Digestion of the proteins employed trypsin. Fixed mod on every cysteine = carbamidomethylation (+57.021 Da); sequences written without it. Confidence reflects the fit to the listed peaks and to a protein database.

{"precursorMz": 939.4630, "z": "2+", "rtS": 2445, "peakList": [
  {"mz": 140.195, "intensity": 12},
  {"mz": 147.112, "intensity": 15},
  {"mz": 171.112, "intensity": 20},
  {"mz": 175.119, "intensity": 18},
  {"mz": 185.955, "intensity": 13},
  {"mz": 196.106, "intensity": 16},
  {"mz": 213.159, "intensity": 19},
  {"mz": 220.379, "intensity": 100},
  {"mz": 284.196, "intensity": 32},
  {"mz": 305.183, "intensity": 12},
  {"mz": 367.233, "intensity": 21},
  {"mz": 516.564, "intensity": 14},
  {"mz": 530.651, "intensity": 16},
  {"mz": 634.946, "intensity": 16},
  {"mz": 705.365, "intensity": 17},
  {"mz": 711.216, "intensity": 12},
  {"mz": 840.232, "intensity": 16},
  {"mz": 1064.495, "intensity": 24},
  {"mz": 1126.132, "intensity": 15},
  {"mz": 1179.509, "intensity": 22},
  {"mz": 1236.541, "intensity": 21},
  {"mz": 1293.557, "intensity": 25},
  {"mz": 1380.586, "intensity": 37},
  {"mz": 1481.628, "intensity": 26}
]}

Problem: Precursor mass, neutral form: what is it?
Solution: 1876.911 Da, from (m/z − 1.00728) × 2.

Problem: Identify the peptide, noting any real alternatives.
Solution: IGLLTSGGDCQALNATMR
Match probability: 99%

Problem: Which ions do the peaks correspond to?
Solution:
171.112 b2
175.119 y1
284.196 b3
705.365 y6
1064.495 y9
1179.509 y10
1236.541 y11
1293.557 y12
1380.586 y13
1481.628 y14

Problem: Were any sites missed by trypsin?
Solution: None.

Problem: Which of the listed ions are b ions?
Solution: b2 and b3.